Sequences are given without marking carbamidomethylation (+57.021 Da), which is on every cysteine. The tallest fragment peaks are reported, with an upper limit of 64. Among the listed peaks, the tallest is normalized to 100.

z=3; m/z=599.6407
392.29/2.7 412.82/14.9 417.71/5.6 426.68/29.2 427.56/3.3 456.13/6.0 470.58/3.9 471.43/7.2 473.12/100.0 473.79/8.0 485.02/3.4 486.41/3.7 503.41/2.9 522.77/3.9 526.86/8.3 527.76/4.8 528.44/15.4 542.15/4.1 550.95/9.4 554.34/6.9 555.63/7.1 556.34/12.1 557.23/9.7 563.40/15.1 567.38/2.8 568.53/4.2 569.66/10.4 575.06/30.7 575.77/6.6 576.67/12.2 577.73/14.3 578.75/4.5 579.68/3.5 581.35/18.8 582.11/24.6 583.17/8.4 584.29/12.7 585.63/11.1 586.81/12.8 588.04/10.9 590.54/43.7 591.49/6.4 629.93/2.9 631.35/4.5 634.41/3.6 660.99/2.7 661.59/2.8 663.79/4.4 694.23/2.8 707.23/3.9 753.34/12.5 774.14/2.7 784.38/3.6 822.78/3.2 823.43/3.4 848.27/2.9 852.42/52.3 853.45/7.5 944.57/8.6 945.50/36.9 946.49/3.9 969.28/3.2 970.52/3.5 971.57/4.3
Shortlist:
  GFGHIGIAVPDVYSACK(+6.02), probability 99%
Modifications: a heavy SILAC label on K17; Elemental formula: C75[13C]6H123N21O23S; Matched intensity: 35%; Bond coverage: 3 of 16; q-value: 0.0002; Precursor neutral mass: 1795.900 Da
Assignments:
392.29/2.7(unknown) 412.82/14.9(unknown) 417.71/5.6(unknown) 426.68/29.2(b9^2) 427.56/3.3(unknown) 456.13/6.0(unknown) 470.58/3.9(unknown) 471.43/7.2(unknown) 473.12/100.0(y8^2) 473.79/8.0(unknown) 485.02/3.4(unknown) 486.41/3.7(unknown) 503.41/2.9(unknown) 522.77/3.9(y9^2) 526.86/8.3(unknown) 527.76/4.8(unknown) 528.44/15.4(unknown) 542.15/4.1(unknown) 550.95/9.4(unknown) 554.34/6.9(unknown) 555.63/7.1(unknown) 556.34/12.1(unknown) 557.23/9.7(unknown) 563.40/15.1(unknown) 567.38/2.8(unknown) 568.53/4.2(unknown) 569.66/10.4(unknown) 575.06/30.7(unknown) 575.77/6.6(unknown) 576.67/12.2(unknown) 577.73/14.3(unknown) 578.75/4.5(unknown) 579.68/3.5(unknown) 581.35/18.8(unknown) 582.11/24.6(unknown) 583.17/8.4(unknown) 584.29/12.7(unknown) 585.63/11.1(unknown) 586.81/12.8(unknown) 588.04/10.9(unknown) 590.54/43.7(unknown) 591.49/6.4(unknown) 629.93/2.9(unknown) 631.35/4.5(unknown) 634.41/3.6(unknown) 660.99/2.7(unknown) 661.59/2.8(unknown) 663.79/4.4(unknown) 694.23/2.8(unknown) 707.23/3.9(unknown) 753.34/12.5(b8) 774.14/2.7(unknown) 784.38/3.6(unknown) 822.78/3.2(unknown) 823.43/3.4(unknown) 848.27/2.9(y7) 852.42/52.3(b9) 853.45/7.5(b9 13C) 944.57/8.6(unknown) 945.50/36.9(y8) 946.49/3.9(y8 13C) 969.28/3.2(unknown) 970.52/3.5(unknown) 971.57/4.3(unknown)

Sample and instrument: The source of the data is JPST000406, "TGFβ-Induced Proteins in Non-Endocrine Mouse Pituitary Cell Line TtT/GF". This one is from Mus musculus. Sample conditions: strain: TtT/GF; material: cultured cells; silac mix: vehicle (light) and SB431542 TGFβ receptor I inhibitor (heavy); fraction: fraction 15. Digestion was done with trypsin. Instrument: LTQ Orbitrap. Fragment tolerance: 0.5 m/z.